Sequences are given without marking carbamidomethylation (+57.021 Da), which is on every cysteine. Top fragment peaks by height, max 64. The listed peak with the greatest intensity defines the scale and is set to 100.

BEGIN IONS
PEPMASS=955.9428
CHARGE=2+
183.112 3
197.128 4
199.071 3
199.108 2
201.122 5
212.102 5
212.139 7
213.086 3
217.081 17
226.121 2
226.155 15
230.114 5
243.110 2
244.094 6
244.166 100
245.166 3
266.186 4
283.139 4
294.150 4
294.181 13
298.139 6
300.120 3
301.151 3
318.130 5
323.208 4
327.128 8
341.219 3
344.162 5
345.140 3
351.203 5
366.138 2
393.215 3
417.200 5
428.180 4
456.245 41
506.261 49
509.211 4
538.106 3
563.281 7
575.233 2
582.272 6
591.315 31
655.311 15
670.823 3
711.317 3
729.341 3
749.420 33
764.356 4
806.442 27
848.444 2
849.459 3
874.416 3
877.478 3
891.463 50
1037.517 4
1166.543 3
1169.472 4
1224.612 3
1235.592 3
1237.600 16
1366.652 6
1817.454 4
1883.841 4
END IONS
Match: VTDTQEAECAGPPVPDPK
Estimated confidence: 0.99
Modified residues: only the fixed ones
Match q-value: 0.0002
Protein match: Tetratricopeptide repeat protein 1 (TTC1, Q99614)
Residues: 20-37
Neutral mass: 1909.871 Da
Stretches of unproven order: V1-T2, D3-T4, P12-V14, P15-D16, P17-K18
Annotated peaks: 244.166 -> y2, 456.245 -> y4, 749.420 -> y7, 806.442 -> y8, 877.478 -> y9, 1037.517 -> y10, 1166.543 -> y11, 1237.600 -> y12, 1366.652 -> y13, 201.122 -> b2, 417.200 -> b4, 226.155 -> y2-18, 183.112 -> b2-18, 298.139 -> b3-18, 197.128 -> int. PV, 199.071 -> int. TD-18, 212.102 -> int. TQ-18, 213.086 -> int. PD, 217.081 -> int. TD, 226.121 -> int. AGP, 230.114 -> int. TQ, 294.181 -> int. PPV, 300.120 -> int. TDT-18, 318.130 -> int. TDT, 327.128 -> int. DTQ-18, 345.140 -> int. DTQ, 351.203 -> int. GPPV, 506.261 -> int. PPVPD

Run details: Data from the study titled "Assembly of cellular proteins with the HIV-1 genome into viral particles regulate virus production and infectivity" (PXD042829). The biological material was derived from Homo sapiens. Sample details: strain: SupT1; material: Flag immunoprecipitate from cell lysate. The sample was digested using trypsin. Measured on Q Exactive. Charge deconvolution was applied to those fragments whose charge was readable.